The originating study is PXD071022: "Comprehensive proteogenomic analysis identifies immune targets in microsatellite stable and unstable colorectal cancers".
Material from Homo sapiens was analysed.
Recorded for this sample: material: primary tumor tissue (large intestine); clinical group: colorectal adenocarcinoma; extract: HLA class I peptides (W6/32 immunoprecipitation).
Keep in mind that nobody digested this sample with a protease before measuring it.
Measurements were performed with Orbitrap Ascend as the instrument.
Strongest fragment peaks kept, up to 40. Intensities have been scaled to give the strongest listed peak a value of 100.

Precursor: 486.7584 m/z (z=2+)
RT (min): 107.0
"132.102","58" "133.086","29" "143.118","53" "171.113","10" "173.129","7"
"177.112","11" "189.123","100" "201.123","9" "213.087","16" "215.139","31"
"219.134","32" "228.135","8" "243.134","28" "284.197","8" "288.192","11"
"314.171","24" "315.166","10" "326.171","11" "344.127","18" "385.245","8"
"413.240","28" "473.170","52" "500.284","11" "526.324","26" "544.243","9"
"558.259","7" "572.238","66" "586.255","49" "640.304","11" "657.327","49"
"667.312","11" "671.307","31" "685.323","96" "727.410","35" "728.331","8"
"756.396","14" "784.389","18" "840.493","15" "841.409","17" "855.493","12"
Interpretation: LPDMEVVGL, very strong
Mods: none
Mass error: +2.5 ppm
Cleavages seen: 5 of 8
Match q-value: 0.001
Protein match: Cytoplasmic dynein 1 heavy chain 1 (DYNC1H1, Q14204)
Position in protein: 2612-2620
Measured neutral mass: 971.502 Da
Order not shown by the fragments: L1-D3, M4-E5
Fragment ions:
"132.102","58"(y1) "133.086","29"(n/a) "143.118","53"(n/a) "171.113","10"(y2-H2O) "173.129","7"(n/a)
"177.112","11"(n/a) "189.123","100"(y2) "201.123","9"(n/a) "213.087","16"(n/a) "215.139","31"(n/a)
"219.134","32"(n/a) "228.135","8"(n/a) "243.134","28"(n/a) "284.197","8"(n/a) "288.192","11"(y3)
"314.171","24"(n/a) "315.166","10"(n/a) "326.171","11"(b3) "344.127","18"(internal PDM) "385.245","8"(n/a)
"413.240","28"(n/a) "473.170","52"(internal PDME) "500.284","11"(n/a) "526.324","26"(n/a) "544.243","9"(n/a)
"558.259","7"(a5) "572.238","66"(internal PDMEV) "586.255","49"(b5) "640.304","11"(n/a) "657.327","49"(a6)
"667.312","11"(b6-H2O) "671.307","31"(internal PDMEVV) "685.323","96"(b6) "727.410","35"(n/a) "728.331","8"(n/a)
"756.396","14"(a7) "784.389","18"(b7) "840.493","15"(n/a) "841.409","17"(b8) "855.493","12"(n/a)